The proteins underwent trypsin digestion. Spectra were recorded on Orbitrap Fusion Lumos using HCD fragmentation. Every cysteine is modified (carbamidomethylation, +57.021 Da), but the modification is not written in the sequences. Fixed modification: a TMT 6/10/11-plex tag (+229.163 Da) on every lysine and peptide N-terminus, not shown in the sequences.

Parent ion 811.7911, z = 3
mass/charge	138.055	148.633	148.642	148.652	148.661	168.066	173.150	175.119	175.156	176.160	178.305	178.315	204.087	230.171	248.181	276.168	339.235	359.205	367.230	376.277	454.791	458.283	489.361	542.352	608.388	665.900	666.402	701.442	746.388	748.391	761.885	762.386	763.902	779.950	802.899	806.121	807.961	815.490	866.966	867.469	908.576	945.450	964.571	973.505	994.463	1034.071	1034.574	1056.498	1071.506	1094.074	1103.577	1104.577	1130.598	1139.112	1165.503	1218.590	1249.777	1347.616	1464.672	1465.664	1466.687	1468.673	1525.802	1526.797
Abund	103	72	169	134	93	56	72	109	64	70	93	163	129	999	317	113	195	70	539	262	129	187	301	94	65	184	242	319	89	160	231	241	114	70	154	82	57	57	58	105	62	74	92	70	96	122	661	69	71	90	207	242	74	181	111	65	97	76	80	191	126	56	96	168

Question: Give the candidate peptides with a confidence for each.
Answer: HPSKPPLDGACNPDLK - near certain, 99%

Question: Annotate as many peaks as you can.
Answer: 230.171 = whole tag | 339.235 = a1 | 367.230 = b1 | 376.277 = y1 | 454.791 = b4++ | 489.361 = y2 | 542.352 = internal-PSK | 608.388 = b7++ | 665.900 = b8++ | 666.402 = b8++ isotope | 701.442 = y4 | 806.121 = prec-NH3+++ | 815.490 = y5 | 866.966 = b12++ | 867.469 = b12++ isotope | 908.576 = b4 | 1034.071 = y15++ | 1103.577 = y8 | 1104.577 = y8 isotope | 1525.802 = y12 | 1526.797 = y12 isotope

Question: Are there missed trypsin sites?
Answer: Count: 0.

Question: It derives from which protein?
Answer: Histone-binding protein MSI1 (MSI1, O22467), residues 158 to 173.

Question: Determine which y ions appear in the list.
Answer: y1, y2, y4, y5, y8, y12 and y15.

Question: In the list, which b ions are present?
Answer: b1, b4, b7, b8 and b12.